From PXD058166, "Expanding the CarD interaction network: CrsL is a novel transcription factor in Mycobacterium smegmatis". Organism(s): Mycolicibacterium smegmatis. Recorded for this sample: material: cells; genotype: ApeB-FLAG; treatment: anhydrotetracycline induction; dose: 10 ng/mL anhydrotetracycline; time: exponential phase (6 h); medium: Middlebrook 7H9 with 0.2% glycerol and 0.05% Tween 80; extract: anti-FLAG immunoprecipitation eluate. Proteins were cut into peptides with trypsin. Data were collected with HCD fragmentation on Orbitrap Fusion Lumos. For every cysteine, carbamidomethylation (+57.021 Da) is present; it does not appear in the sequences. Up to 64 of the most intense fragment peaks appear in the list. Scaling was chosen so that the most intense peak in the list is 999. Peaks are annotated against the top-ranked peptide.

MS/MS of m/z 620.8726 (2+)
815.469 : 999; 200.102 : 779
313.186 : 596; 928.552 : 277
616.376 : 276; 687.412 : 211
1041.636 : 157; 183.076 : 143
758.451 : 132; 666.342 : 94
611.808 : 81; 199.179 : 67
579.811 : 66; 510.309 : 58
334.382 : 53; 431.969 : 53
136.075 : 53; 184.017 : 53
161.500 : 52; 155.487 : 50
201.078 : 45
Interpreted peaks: 616.38 (y6), 687.41 (y7 +A), 758.45 (y8 +A), 815.47 (y9 +G), 928.55 (y10 +I), 1041.64 (y11 +L), 200.10 (b2 +AQ), 313.19 (b3 +L), 183.08 (b2-NH3)
Call: AQLIGAAGTLVAR - 0.99
Modified residues: none | Monoisotopic mass: 1239.7299 Da | Explained intensity: 83% | Cleavages seen: 6 of 12 | Protein: Fatty acid synthase (MSMEI_4637, I7GCU8) | Position in protein: 182-194 | Organism: Mycolicibacterium smegmatis | Neutral mass: 1239.731 Da | Specificity: one end was not made by the enzyme